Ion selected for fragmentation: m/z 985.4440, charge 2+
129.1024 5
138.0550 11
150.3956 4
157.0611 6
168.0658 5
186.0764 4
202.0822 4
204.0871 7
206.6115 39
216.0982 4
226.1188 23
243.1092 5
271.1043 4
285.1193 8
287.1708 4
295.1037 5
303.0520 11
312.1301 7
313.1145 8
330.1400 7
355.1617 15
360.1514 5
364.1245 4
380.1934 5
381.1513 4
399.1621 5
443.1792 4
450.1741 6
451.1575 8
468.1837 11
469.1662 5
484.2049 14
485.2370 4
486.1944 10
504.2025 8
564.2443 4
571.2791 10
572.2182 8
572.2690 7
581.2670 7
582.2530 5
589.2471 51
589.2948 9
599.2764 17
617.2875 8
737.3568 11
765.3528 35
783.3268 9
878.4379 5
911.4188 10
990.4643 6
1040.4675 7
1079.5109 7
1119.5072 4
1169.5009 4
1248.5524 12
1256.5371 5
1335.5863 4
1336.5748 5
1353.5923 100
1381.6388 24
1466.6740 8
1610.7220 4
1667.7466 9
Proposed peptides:
- SSQGGSLPSEEKGHPQEES	confident, 99%
PTMs: none
Error: +3.7 ppm
Backbone bonds with an ion: 10 of 18
Protein match: Secretogranin-1 (CHGB, P05060)
Peptide ends: one end was not made by the enzyme
Stretches of unproven order: S1-Q3, G5-S6, G13-H14, P15-S19
Ions assigned:
- y12, 1353.5923
- y5, 589.2471
- b14, 1381.6388
- int(PQ), 226.1188
- b7-H2O, 599.2764
- int(PQE), 355.1617
- int(PQEE), 484.2049
- y8, 911.4188
- b6-H2O, 486.1944
- y7, 783.3268
- y16, 1667.7466
- a7, 589.2948
- b3-H2O, 285.1193
- y5-NH3, 572.2182
- y13, 1466.6740
- b7, 617.2875
- b6, 504.2025
- y9, 1040.4675
- int(SQGG), 330.1400
- b2-H2O, 157.0611
- y12-NH3, 1336.5748
- y11, 1256.5371
- b4, 360.1514
- int(QGG), 243.1092
- b5-H2O, 399.1621
- int(GGS), 202.0822
- int(PSEE), 443.1792
- y12-H2O, 1335.5863
- int(SQ), 216.0982
- y15, 1610.7220
- y10, 1169.5009

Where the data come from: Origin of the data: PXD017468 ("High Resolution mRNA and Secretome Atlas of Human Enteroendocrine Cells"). Source organism: Homo sapiens. Human gut organoids were induced to form enteroendocrine cells by transient NEUROG3 expression to map the hormones and peptides these cells secrete. Conditioned media from forskolin-stimulated organoids were split by a 10 kDa filter, and the endogenous peptide filtrate was analysed by LC-MS. Ileal enteroendocrine organoid secretomes are compared with control organoids in triplicate. The protease used was trypsin. Mass spectrometer Q Exactive HF, fragmentation HCD.